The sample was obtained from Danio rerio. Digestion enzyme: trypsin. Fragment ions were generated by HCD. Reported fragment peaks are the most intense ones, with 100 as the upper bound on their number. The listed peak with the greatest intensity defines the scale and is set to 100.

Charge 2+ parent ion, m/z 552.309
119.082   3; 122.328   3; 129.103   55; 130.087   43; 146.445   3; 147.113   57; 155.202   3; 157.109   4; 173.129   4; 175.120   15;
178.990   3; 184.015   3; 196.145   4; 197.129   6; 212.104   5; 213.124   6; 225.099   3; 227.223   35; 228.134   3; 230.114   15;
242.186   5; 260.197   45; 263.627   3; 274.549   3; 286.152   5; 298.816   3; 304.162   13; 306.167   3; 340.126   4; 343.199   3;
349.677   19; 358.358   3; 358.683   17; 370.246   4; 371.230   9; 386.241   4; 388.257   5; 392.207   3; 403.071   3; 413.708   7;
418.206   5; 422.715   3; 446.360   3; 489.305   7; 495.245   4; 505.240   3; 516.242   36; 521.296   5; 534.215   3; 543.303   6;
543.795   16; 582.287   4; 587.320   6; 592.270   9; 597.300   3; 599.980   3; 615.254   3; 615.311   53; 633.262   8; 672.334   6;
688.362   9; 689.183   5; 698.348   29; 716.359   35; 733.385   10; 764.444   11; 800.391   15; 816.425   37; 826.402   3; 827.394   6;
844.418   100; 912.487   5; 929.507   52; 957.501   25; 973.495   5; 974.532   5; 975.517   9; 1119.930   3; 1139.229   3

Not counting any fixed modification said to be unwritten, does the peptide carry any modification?
No modification to report.

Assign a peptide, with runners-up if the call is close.
* RETEVTQLK, near certain, 99%

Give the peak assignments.
129.103 y1-H2O, 130.087 y1-NH3, 147.113 y1, 212.104 int(TQ-H2O), 230.114 int(TQ), 242.186 y2-H2O, 260.197 y2, 286.152 b2, 343.199 int(TQL), 349.677 b6-H2O²⁺, 358.683 b6²⁺, 370.246 y3-H2O, 371.230 y3-NH3, 388.257 y3, 413.708 b7-H2O²⁺, 422.715 b7²⁺, 489.305 y4, 516.242 b4, 543.303 parent-H2O²⁺, 543.795 parent-NH3²⁺, 587.320 a5, 597.300 b5-H2O, 615.311 b5, 688.362 a6, 698.348 b6-H2O, 716.359 b6, 816.425 a7, 826.402 b7-H2O, 827.394 b7-NH3, 844.418 b7, 929.507 a8, 957.501 b8

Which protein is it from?
Myosin-9a isoform X1 (myh9a, A0A8M2BD16), residues 1169 to 1177.

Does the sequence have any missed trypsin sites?
Missed cleavages: 1; C-terminal to R1.

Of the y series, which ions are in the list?
y1, y2, y3 and y4.